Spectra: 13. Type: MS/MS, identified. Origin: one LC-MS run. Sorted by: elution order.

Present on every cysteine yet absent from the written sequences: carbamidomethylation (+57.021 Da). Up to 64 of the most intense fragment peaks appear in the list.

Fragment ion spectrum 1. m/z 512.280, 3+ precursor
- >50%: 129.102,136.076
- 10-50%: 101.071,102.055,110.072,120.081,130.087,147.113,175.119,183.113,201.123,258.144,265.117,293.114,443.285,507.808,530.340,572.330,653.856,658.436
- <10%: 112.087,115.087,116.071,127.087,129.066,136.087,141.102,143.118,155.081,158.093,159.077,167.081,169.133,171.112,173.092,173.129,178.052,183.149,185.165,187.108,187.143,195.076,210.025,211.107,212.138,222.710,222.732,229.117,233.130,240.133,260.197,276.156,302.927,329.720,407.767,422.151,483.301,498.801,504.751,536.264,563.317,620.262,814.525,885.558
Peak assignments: Y immonium (136.076), a2 (201.123), y1 (175.119), a1 (102.055), y5 (530.340), y9^2+ (443.285), y6 (658.436), y10^2+ (507.808), y12^2+ (653.856), internal-YE (293.114), y11^2+ (572.330), internal-AG-CO (101.071), internal-YE-CO (265.117), y8 (814.525), y11-H2O^2+ (563.317), internal-LG-CO (143.118), internal-AG (129.066), internal-LG (171.112), y1-NH3 (158.093), y10-H2O^2+ (498.801), R-NH3 immonium (112.087), y9 (885.558), y8^2+ (407.767), y6^2+ (329.720), b2-H2O (211.107), b2 (229.117)
Top hit: EVYEEAGVKGKLGR, secure
Backbone bonds with an ion: 8 of 13 | Neutral mass: 1533.818 Da

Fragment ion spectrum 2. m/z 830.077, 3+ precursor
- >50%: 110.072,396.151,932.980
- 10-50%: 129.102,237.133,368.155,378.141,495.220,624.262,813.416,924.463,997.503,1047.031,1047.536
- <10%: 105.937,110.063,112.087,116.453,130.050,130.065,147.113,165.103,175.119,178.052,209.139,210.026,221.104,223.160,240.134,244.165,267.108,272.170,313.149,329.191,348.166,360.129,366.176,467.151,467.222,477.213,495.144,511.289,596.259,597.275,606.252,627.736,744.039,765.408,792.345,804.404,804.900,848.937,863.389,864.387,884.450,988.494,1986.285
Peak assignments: b3 (396.151), y22^2+ (932.980), H immonium (110.072), b4 (495.220), b5 (624.262), y23^2+ (997.503), y19^2+ (813.416), y24^2+ 13C (1047.536), a3 (368.155), y24^2+ (1047.031), b3-H2O (378.141), y22-NH3^2+ (924.463), internal-HV (237.133), y19-NH3^2+ (804.900), a4 (467.222), internal-EH (267.108), y1 (175.119), internal-PAA (240.134), y23-H2O^2+ (988.494), y20^2+ (848.937), internal-EHV-H2O (348.166), internal-EHV (366.176), internal-HV-CO (209.139), y21^2+ (884.450), b8 (863.389), y25^3+ (744.039), b4-H2O (477.213), y2 (272.170), b5-H2O (606.252), b7 (792.345), y3 (329.191), y3^2+ (165.103), b1 (130.050), R-NH3 immonium (112.087)
Top hit: [Acetyl]-SEHVEPAAPGPGPNGGGGGPAPARGPR, probable
Backbone bonds with an ion: 11 of 26 | From protein: Membralin (TMEM259, Q4ZIN3) | Organism: Homo sapiens | Neutral mass: 2487.209 Da

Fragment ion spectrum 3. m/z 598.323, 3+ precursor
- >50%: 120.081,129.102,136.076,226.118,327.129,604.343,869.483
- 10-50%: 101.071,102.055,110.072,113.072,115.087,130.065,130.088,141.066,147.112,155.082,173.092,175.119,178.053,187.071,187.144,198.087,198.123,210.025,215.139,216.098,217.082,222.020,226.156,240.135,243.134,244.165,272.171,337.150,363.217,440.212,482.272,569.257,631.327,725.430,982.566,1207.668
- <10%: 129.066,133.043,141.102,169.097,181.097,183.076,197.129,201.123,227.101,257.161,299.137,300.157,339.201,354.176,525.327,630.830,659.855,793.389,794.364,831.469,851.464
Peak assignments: y1-H2O (129.102), y11^2+ (604.343), b3-NH3 (327.129), y8 (869.483), y2 (244.165), y6 (725.430), E immonium (102.055), b2-NH3 (198.087), y1 (147.112), Q immonium (101.071), y9 (982.566), y1-NH3 (130.088), b5-NH3 (569.257), internal-PQQK (482.272), y6^2+ (363.217), b4-NH3 (440.212), y11 (1207.668), y2-H2O (226.156), internal-PQQ (354.176), y12-H2O^2+ (659.855), internal-PQL (339.201), y8-H2O (851.464), b7-NH3 (794.364), internal-GEL (300.157), b7-H2O (793.389)
Top hit: R[Deamidated]GELEPQLGSPQQKPK, probable
Backbone bonds with an ion: 6 of 15 | From protein: von Willebrand factor A domain-containing protein 8 (VWA8, A3KMH1) | Organism: Homo sapiens | Neutral mass: 1791.947 Da

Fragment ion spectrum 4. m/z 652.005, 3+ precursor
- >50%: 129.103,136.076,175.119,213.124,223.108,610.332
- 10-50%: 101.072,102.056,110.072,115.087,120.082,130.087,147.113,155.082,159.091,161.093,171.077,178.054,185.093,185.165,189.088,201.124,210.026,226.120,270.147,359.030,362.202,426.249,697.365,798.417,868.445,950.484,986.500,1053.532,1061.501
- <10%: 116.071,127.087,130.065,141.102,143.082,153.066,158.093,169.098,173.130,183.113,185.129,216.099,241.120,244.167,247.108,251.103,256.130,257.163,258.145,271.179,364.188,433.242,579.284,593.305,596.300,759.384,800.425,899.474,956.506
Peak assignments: y6 (610.332), y1 (175.119), y7 (697.365), y8 (798.417), b2 (189.088), y10 (986.500), b3-H2O (270.147), b2-H2O (171.077), y4 (426.249), internal-GPA (226.120), a2 (161.093), y9 (899.474), y6-NH3 (593.305), b8 (800.425), y1-NH3 (158.093), internal-PAS (256.130)
Top hit: TSVRQ[Deamidated]GLGPASTTSPSPGPR, probable
Backbone bonds with an ion: 9 of 19 | From protein: Rho GTPase-activating protein 4 (ARHGAP4, P98171) | Organism: Homo sapiens | Neutral mass: 1952.993 Da

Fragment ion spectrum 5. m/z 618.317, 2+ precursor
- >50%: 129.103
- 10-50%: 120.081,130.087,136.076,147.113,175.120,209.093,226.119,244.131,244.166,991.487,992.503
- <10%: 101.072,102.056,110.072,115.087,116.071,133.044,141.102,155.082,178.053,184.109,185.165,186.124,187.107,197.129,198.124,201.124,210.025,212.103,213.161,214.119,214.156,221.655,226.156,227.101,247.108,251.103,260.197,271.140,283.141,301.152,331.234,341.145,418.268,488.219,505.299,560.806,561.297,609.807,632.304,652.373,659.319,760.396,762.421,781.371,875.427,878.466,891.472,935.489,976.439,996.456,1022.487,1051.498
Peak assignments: y1-H2O (129.103), y10 (992.503), b2-H2O (226.119), y1 (147.113), y1-NH3 (130.087), F immonium (120.081), b2 (244.131), y8 (878.466), y9 (935.489), b2-NH3 (227.101), y11^2+ (560.806), y2 (260.197), y5 (505.299), y6 (652.373), y4 (418.268), E immonium (102.056), b3-H2O (283.141), b3 (301.152), b10 (976.439), internal-GGP (212.103), b4-NH3 (341.145), parent-NH3^2+ (609.807), y3 (331.234)
Top hit: DKGGPEFSSALK, secure
Backbone bonds with an ion: 10 of 11 | From protein: Protein AATF (AATF, Q9NY61) | Organism: Homo sapiens | Neutral mass: 1234.619 Da

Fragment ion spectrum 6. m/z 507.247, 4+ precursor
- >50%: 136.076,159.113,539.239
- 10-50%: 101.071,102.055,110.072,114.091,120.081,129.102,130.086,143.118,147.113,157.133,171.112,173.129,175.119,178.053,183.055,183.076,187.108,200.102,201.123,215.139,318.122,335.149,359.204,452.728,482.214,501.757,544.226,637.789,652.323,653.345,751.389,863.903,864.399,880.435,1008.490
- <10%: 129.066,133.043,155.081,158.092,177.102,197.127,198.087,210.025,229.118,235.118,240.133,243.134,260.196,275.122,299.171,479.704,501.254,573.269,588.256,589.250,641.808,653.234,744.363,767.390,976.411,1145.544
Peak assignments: y4 (539.239), y5 (652.323), F immonium (120.081), a2 (143.118), H immonium (110.072), y1 (175.119), b2 (171.112), Q immonium (101.071), internal-SI (201.123), E immonium (102.055), internal-AQ (200.102), internal-SI-CO (173.129), internal-IE-CO (215.139), b11^2+ (637.789), y8 (1008.490), y14^2+ 13C (864.399), y2-NH3 (318.122), y7 (880.435), y2 (335.149), y3 (482.214), y14^2+ (863.903), y6 (751.389), b10^2+ (573.269), y10^2+ (641.808), C(cam) immonium (133.043), y1-NH3 (158.092), b10 (1145.544), internal-HH (275.122), internal-IE (243.134), b3 (299.171), internal-EV (229.118)
Top hit: VAQSIEDHHQEVIGFCR as its M+1 isotope, probable
Backbone bonds with an ion: 11 of 16 | From protein: Constitutive coactivator of PPAR-gamma-like protein 1 (FAM120A, Q9NZB2) | Organism: Homo sapiens | Neutral mass: 2024.959 Da (M+1 peak)

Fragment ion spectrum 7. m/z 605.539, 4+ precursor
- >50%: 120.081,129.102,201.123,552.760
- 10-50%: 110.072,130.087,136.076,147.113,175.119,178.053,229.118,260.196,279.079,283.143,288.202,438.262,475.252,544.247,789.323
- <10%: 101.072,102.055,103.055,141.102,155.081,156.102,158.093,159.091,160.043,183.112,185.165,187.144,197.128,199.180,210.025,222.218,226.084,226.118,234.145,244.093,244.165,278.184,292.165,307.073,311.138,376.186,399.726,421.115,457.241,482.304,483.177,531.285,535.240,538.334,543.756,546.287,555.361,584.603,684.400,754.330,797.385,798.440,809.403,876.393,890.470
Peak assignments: y1-H2O (129.102), a2 (201.123), F immonium (120.081), Y immonium (136.076), H immonium (110.072), y5 (475.252), y1 (147.113), b2 (229.118), y1-NH3 (130.087), internal-FY-CO (283.143), y6 (546.287), Q immonium (101.072), internal-YK (292.165), internal-APG (226.118), y15^2+ (754.330), y2 (234.145), y5-H2O (457.241), internal-FY (311.138), y9 (797.385), b3 (376.186), internal-PG (155.081), y17^2+ (876.393), y17^3+ (584.603)
Top hit: DIFYKPFHGDIQCGGHAPGSSK as its M+1 isotope, probable
Backbone bonds with an ion: 9 of 21 | From protein: Plexin-B2 (PLXNB2, O15031) | Organism: Homo sapiens | Neutral mass: 2418.127 Da (M+1 peak)

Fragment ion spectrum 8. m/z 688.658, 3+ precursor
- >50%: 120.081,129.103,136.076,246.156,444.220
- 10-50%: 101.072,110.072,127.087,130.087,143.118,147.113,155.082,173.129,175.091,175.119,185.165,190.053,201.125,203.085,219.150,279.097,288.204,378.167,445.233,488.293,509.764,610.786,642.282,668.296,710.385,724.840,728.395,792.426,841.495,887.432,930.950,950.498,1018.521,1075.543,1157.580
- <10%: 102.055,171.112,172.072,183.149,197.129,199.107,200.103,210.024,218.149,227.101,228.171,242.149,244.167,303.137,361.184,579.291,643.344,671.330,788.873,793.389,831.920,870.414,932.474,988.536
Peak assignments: F immonium (120.081), y2 (246.156), y8^2+ (444.220), y1 (175.119), a2 (175.091), internal-PSRADD (642.282), y11^2+ (610.786), y13^2+ (724.840), y17^2+ (930.950), y12^2+ (668.296), b2 (203.085), Q immonium (101.072), y8 (887.432), y3 (361.184), y14^2+ (788.873), y8-NH3 (870.414)
Top hit: AMGNLQIDFADPSRADDAR as its M+1 isotope, probable
Backbone bonds with an ion: 9 of 18 | From protein: Guanine nucleotide-binding protein G(i) subunit alpha-2 (GNAI2, P04899) | Organism: Homo sapiens | Neutral mass: 2062.952 Da (M+1 peak)

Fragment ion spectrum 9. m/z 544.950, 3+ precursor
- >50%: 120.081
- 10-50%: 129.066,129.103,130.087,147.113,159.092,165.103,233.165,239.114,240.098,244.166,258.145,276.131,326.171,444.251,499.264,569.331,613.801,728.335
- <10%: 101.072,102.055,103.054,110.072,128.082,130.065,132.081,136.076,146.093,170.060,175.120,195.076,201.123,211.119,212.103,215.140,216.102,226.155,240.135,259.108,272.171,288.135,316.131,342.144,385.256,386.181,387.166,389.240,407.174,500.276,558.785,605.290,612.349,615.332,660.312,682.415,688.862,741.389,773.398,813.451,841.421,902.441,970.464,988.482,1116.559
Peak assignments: F immonium (120.081), y1 (147.113), y1-H2O (129.103), y1-NH3 (130.087), b2-NH3 (240.098), b10-H2O^2+ (613.801), b6-H2O (728.335), y7^2+ (444.251), y2-H2O (258.145), b4-H2O (499.264), b2-H2O (239.114), y9^2+ (558.785), E immonium (102.055), b7-H2O (841.421), a1 (101.072), y11^2+ (688.862), y10^2+ (615.332), y3 (389.240), b3-NH3 (387.166), b3-H2O (386.181), y9 (1116.559)
Top hit: QQFLNDLRNDIEK, secure
Backbone bonds with an ion: 6 of 12 | From protein: Protein transport protein Sec24D (SEC24D, O94855) | Organism: Homo sapiens | Neutral mass: 1631.828 Da

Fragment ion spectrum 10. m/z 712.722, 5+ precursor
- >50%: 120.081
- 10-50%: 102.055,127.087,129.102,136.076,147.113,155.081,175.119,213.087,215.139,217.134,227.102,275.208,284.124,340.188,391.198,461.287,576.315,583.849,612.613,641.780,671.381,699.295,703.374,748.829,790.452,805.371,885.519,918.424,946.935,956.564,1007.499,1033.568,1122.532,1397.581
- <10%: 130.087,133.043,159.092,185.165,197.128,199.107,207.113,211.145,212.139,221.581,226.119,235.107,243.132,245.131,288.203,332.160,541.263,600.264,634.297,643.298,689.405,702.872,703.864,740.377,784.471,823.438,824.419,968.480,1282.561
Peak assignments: F immonium (120.081), y1-H2O (129.102), y12^2+ (748.829), internal-EP (227.102), E immonium (102.055), y11^2+ (699.295), internal-GP (155.081), y4 (576.315), internal-ADP (284.124), y1 (147.113), y3 (461.287), y13^2+ (805.371), internal-PF-CO (217.134), internal-GP-CO (127.087), y8 (1007.499), y10^2+ (641.780), internal-TI (215.139), y2 (275.208), y6 (790.452), y11 (1397.581), y16^2+ (946.935), y9 (1122.532), internal-PD (213.087), internal-PEI (340.188), y15^2+ (918.424), y15^3+ (612.613), y1-NH3 (130.087), internal-FS-CO (207.113), C(cam) immonium (133.043), internal-EP-CO (199.107), internal-PFS (332.160), internal-PF (245.131), y5 (689.405), internal-TI-H2O (197.128), internal-FS (235.107), W immonium (159.092), internal-EI (243.132), y10 (1282.561)
Top hit: [Acetyl]-M[Oxidation]KSEPDKADPFSFEGPEIVDCDGCTIDWKK, probable
Backbone bonds with an ion: 14 of 29 | From protein: Nucleosome assembly protein 1-like 4 (NAP1L4, Q99733) | Organism: Homo sapiens | Neutral mass: 3558.574 Da

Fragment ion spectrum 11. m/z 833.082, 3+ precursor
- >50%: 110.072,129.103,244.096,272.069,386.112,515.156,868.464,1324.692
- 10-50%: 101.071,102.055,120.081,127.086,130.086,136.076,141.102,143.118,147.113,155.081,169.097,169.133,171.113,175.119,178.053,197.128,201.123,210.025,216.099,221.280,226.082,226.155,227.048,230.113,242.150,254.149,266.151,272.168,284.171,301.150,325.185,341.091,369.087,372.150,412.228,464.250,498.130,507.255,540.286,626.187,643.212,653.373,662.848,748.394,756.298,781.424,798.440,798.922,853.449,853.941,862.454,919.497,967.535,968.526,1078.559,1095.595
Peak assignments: b4-NH3 (515.156), b3-NH3 (386.112), y7 (868.464), b2-NH3 (272.069), y1-H2O (129.103), y11 (1324.692), H immonium (110.072), y8 (967.535), y1 (147.113), y4 (540.286), Q immonium (101.071), internal-QT (230.113), y11^2+ (662.848), y2 (284.171), y15-NH3^2+ (853.941), y9 (1095.595), internal-QL (242.150), internal-SQ (216.099), y5 (653.373), y14^2+ (798.440), internal-AV-CO (143.118), y15^2+ (862.454), y1-NH3 (130.086), internal-QNE (372.150), b5-NH3 (643.212), E immonium (102.055), internal-AV (171.113), y9-NH3 (1078.559), y15-H2O^2+ (853.449), internal-VT (201.123), internal-QTA (301.150), b6-NH3 (756.298), y6 (781.424), y3 (412.228)
Top hit: CQNEQLQTAVTQQVSQIQQHK as its M+1 isotope, probable
Backbone bonds with an ion: 12 of 20 | From protein: General vesicular transport factor p115 (USO1, O60763) | Organism: Homo sapiens | Neutral mass: 2496.224 Da (M+1 peak)

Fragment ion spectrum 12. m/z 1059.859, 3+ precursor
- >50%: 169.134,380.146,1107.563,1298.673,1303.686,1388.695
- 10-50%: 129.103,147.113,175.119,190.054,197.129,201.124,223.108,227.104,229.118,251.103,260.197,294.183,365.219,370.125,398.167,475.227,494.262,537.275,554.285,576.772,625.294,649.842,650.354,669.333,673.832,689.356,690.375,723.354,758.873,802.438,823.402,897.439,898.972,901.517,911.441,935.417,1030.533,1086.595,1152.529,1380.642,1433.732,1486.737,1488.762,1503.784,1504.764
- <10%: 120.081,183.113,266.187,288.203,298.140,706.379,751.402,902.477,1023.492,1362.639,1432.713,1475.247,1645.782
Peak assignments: y9 (1107.563), y11 (1303.686), y25-H2O^2+ (1388.695), a2 (201.124), y7 (911.441), y9^2+ (554.285), internal-PPVAE (494.262), b13 (1380.642), y16^2+ (898.972), internal-PPVA (365.219), y1 (175.119), internal-PPV (294.183), y13-NH3 (1486.737), b2 (229.118), b9 (897.439), y4 (537.275), y6 (751.402), b13-H2O (1362.639), internal-AEP (298.140), y12 (1432.713), F immonium (120.081)
Top hit: EVPGSEAARPEQEPPVAEPVPVCTIFSQR as its M+1 isotope, probable
Backbone bonds with an ion: 10 of 28 | From protein: Trafficking protein particle complex subunit 12 (TRAPPC12, Q8WVT3) | Organism: Homo sapiens | Neutral mass: 3176.555 Da (M+1 peak)

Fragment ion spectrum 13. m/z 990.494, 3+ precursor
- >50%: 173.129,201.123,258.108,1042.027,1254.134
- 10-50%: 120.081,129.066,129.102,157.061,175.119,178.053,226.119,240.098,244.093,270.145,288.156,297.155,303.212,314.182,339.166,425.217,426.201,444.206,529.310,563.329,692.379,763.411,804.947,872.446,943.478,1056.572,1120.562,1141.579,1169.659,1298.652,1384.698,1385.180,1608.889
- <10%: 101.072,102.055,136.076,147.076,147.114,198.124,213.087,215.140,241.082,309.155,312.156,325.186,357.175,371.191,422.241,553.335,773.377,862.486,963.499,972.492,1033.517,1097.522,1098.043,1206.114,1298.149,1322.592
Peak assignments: a2 (173.129), y18^2+ (1042.027), b2 (201.123), y22^2+ (1254.134), internal-PQ (226.119), y1 (175.119), internal-PQAQ (425.217), y6 (763.411), internal-PQA (297.155), y20^2+ (1141.579), b3-H2O (270.145), y9 (1120.562), b3 (288.156), F immonium (120.081), b5-H2O (444.206), y25^2+ (1384.698), y4 (563.329), y5 (692.379), b4-H2O (357.175), E immonium (102.055), internal-PQ-CO (198.124), y7 (862.486), Q immonium (101.072), y18-NH3^2+ (1033.517)
Top hit: SLSSSPQAQPPRPAELSDEEVAELFQR as its M+1 isotope, probable
Backbone bonds with an ion: 11 of 26 | From protein: GRIP1-associated protein 1 (GRIPAP1, Q4V328) | Organism: Homo sapiens | Neutral mass: 2968.460 Da (M+1 peak)

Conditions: Source organism: Homo sapiens. Experimental condition: material: colon tissue; method: LC-MS/MS, Q Exactive HF. Protein cleavage by trypsin. Ion dissociation was performed by HCD.